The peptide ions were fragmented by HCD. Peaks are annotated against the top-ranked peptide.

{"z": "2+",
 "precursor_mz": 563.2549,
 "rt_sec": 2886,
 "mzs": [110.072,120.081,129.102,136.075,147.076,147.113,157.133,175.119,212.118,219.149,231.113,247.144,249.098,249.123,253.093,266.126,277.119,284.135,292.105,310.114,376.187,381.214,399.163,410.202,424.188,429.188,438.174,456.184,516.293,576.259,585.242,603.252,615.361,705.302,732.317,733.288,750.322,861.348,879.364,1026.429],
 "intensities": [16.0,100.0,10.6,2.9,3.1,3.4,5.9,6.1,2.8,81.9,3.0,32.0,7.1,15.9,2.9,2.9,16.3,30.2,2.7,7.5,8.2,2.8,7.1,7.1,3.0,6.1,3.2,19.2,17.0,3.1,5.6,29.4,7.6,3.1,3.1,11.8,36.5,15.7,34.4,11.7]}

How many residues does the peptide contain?
9 residues.

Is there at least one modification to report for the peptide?
Nope.

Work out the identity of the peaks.
147.076: y1 +Q, 284.135: y2 +H, 399.163: y3 +D, 456.184: y4 +G, 603.252: y5 +F, 750.322: y6 +F, 879.364: y7 +E, 1026.429: y8 +F, 247.144: b2 +VF, 376.187: b3 +E, 266.126: y2-H2O, 438.174: y4-H2O, 585.242: y5-H2O, 732.317: y6-H2O, 733.288: y6-NH3, 861.348: y7-H2O, 219.149: a2, 249.123: int FE-CO, 253.093: int DH, 277.119: int FE, 310.114: int GDH, 424.188: int FEF, 110.072: Imm-H, 120.081: Imm-F

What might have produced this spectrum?
VFEFFGDHQ - secure

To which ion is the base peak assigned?
m/z 120.081 is assigned as Imm-F, that is, the immonium ion of phenylalanine.

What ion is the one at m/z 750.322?
Identity of m/z 750.322: y6 - the last 6 residues (FFGDHQ), charge 1+.

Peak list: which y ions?
y1, y2, y3, y4, y5, y6, y7 and y8.

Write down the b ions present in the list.
b2 and b3.